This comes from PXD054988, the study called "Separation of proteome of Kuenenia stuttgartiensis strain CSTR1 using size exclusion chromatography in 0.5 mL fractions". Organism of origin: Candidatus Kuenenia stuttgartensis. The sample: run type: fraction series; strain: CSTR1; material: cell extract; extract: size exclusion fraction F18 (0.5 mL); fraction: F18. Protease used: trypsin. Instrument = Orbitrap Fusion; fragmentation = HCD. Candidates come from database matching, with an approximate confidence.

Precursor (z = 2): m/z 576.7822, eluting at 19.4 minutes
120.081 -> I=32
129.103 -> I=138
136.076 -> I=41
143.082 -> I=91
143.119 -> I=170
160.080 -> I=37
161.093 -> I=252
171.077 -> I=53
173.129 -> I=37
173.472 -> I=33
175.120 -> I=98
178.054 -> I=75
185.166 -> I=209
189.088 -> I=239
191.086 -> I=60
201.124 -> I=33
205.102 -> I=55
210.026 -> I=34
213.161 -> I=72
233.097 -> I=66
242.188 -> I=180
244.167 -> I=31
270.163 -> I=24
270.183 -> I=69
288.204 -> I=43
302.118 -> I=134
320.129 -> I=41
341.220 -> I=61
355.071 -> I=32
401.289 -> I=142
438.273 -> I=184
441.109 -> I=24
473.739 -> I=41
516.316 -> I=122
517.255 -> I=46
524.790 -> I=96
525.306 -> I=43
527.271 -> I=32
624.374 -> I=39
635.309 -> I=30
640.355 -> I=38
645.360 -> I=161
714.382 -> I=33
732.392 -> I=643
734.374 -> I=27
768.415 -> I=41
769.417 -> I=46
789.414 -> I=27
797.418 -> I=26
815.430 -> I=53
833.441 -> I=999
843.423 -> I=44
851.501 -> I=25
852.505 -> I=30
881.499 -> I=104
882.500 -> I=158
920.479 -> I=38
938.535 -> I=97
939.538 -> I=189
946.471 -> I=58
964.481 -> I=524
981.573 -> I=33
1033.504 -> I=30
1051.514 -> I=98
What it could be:
1) TSMTSEDIIR 0.99
Chemical formula: C46H81N13O19S; Calculated mass: 1151.5492 Da; Error: +0.5 ppm; Matched intensity: 58%; Backbone bonds with an ion: 9 of 9; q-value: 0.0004; Source protein: Putative ribokinase RbsK (rbsK, Q1PYW4); Position in protein: 203-212; Species: Kuenenia stuttgartiensis; Observed mass: 1151.550 Da; Order taken from the database: none
Peak identities: 175.120 (y1) | 288.204 (y2) | 401.289 (y3) | 516.316 (y4) | 645.360 (y5) | 732.392 (y6) | 833.441 (y7) | 964.481 (y8) | 1051.514 (y9) | 189.088 (b2) | 320.129 (b3) | 714.382 (y6-18) | 815.430 (y7-18) | 946.471 (y8-18) | 473.739 (y8-18^2) | 1033.504 (y9-18) | 517.255 (y9-18^2) | 171.077 (b2-18) | 302.118 (b3-18) | 161.093 (a2) | 205.102 (internal MT-28) | 233.097 (internal MT)
Probable co-eluting peptide: VLSGGIVSPPPK/2 at m/z 575.85, with 213.161 (b2) | 244.167 (y2) | 341.220 (y3) | 438.273 (y4) | 525.306 (y5) | 624.374 (y6) | 851.501 (y9) | 938.535 (y10)